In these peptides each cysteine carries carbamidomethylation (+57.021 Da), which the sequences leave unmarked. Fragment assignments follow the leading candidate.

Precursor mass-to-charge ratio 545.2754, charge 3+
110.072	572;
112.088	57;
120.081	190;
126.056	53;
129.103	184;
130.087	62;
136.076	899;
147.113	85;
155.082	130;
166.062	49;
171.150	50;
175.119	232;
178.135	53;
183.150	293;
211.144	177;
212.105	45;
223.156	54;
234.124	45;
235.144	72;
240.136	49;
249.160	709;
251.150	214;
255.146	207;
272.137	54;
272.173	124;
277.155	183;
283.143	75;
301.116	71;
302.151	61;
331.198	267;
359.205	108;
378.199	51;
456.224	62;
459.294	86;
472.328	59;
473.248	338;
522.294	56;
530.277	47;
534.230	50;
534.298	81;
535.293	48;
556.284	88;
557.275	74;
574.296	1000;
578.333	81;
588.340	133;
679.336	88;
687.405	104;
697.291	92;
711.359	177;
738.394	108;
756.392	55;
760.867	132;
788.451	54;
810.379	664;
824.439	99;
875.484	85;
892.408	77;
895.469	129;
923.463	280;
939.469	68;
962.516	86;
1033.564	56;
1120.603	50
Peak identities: y1 = 175.119 | y2 = 272.173 | y3 = 359.205 | y4 = 473.248 | y5 = 574.296 | y6 = 711.359 | y7 = 824.439 | y8 = 939.469 | y11²⁺ = 679.336 | y12²⁺ = 760.867 | b2 = 277.155 | b6 = 810.379 | b7 = 923.463 | y2-NH3 = 255.146 | y4-NH3 = 456.224 | y5-H2O = 556.284 | y5-NH3 = 557.275 | a2 = 249.160 | a7 = 895.469 | int LH-CO = 223.156 | int LH = 251.150 | int DR = 272.137 | int FDRD = 534.230 | immonium H = 110.072 | immonium R-NH3 = 112.088 | immonium F = 120.081 | immonium Y = 136.076
Best hit: IYFDRDLHTNSPR
Confidence in the match: almost certain, 99%
Mods: none; Molecular formula: C72H108N22O22; Theoretical neutral mass: 1632.8009 Da; Mass error: +2.2 ppm; Source protein: Phosphatidylserine decarboxylase proenzyme, mitochondrial (PISD, Q9UG56); Location: 331-343; Neutral mass: 1632.804 Da; Stretches of unproven order: F3-R5

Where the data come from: The sample derives from Homo sapiens. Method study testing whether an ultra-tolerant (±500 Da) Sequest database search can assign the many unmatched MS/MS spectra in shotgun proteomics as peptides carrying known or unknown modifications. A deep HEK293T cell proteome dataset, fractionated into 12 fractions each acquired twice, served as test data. Sample conditions: strain: HEK293T; material: cells; method: Q Exactive, data-dependent MS/MS. Proteins were subjected to digestion with trypsin. The data were collected using HCD fragmentation.